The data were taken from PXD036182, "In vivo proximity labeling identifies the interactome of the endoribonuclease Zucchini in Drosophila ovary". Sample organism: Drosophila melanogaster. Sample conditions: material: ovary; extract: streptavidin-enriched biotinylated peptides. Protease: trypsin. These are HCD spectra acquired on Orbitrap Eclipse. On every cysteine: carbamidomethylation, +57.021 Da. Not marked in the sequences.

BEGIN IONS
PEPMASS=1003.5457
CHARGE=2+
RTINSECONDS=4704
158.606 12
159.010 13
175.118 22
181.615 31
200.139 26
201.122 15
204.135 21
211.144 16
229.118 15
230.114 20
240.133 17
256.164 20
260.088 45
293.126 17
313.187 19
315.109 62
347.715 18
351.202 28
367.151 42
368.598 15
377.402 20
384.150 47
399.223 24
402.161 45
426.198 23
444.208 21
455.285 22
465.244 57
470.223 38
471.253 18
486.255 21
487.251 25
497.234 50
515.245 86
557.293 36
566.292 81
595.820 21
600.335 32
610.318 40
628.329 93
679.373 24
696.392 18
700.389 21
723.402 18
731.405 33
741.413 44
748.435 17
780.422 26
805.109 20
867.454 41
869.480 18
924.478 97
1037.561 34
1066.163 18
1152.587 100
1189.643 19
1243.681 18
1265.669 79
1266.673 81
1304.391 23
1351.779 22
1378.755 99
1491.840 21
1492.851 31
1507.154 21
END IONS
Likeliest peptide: no reliable match
Measured neutral mass: 2005.077 Da